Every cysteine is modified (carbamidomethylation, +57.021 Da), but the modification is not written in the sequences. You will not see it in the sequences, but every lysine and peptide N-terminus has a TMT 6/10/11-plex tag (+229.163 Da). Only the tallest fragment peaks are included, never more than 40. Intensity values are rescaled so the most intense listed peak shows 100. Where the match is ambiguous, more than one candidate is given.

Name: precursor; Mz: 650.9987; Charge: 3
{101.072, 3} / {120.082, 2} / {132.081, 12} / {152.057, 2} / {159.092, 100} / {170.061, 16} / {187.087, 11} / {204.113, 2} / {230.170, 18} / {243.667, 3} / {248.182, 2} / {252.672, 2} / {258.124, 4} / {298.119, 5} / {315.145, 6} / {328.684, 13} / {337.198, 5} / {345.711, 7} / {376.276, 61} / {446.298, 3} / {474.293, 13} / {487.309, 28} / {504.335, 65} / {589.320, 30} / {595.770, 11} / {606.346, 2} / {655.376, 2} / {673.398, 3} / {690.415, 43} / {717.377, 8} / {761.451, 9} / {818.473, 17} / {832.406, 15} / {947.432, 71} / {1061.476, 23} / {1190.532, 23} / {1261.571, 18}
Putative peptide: PFDQDDWGAWQK
Chance of being right: 0.99
Other contenders: none in contention
Mods: only the fixed ones
Chemical formula: C85[13C]8H129N19[15N]2O25
Calculated monoisotopic mass: 1949.9678 Da
Intensity explained: 84%
Backbone bonds with an ion: 10 of 11
Species: Homo sapiens
Stretches of unproven order: P1-F2
Explained peaks: 376.276 (y1) | 504.335 (y2) | 252.672 (y2++) | 690.415 (y3) | 345.711 (y3++) | 761.451 (y4) | 818.473 (y5) | 474.293 (b2) | 589.320 (b3) | 717.377 (b4) | 832.406 (b5) | 947.432 (b6) | 1190.532 (b8) | 1261.571 (b9) | 487.309 (y2-NH3) | 337.198 (y3-NH3++) | 446.298 (a2) | 258.124 (internal AW) | 315.145 (internal WQ) | 101.072 (immonium Q) | 120.082 (immonium F) | 159.092 (immonium W) | 230.170 (tag ion)

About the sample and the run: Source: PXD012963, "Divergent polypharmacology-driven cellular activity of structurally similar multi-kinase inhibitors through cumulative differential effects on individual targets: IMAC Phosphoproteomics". Material from Homo sapiens was analysed. Recorded for this sample: strain: NCI-H1155; material: cells; health: lung cancer cell line; dose: 1 µM; time: 3 h; extract: IMAC phosphopeptide enrichment; tmt channels: DMSO vehicle, foretinib, cabozantinib (duplicates each). Enzymatic digestion was performed using trypsin. These spectra were measured on Q Exactive.